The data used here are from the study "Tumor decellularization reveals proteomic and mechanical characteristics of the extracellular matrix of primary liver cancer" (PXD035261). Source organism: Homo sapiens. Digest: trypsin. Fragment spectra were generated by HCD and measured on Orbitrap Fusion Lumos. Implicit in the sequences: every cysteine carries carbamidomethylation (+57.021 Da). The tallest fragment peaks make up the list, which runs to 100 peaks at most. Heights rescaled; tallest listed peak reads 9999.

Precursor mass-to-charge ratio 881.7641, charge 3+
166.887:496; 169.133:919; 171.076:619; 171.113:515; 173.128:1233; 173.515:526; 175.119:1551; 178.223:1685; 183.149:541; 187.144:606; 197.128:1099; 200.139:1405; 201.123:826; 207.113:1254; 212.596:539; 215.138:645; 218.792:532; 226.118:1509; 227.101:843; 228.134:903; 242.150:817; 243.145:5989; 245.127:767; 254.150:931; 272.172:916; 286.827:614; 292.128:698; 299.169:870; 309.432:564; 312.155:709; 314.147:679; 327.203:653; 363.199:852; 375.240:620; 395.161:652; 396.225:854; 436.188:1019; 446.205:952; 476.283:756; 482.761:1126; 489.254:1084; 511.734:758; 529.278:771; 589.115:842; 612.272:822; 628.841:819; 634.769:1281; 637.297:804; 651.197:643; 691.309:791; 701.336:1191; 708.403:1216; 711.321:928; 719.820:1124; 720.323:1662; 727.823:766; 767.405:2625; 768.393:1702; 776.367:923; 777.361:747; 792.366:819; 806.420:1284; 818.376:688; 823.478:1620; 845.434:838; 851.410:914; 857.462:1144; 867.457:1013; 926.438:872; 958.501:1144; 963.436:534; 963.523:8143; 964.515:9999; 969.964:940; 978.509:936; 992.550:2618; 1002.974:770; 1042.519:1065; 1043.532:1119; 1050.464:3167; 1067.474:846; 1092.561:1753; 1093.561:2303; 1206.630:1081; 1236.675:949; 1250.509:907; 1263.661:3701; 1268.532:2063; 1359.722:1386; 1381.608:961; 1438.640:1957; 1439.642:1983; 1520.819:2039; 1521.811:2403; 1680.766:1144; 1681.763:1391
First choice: AGFGRPDGEYW[+31.9898]LGLEPVYQLTSR
Estimated probability: 90%
Could also be: nothing close
Calculated monoisotopic mass: 2642.2765 Da
Matched intensity: 31%
Ion assignments:
y1 175.119
y3 363.199
y4 476.283
y6 767.405
y8 963.523
y9 1092.561
b5 489.254
b7 701.336
b10 1050.464
b11 1268.532
b11^2 634.769
b12 1381.608
b12^2 691.309
b13 1438.640
b13^2 719.820
b14^2 776.367
b15 1680.766
b11-18 1250.509
b13^2 M+1 720.323
y9 M+1 1093.561
b13 M+1 1439.642
b15 M+1 1681.763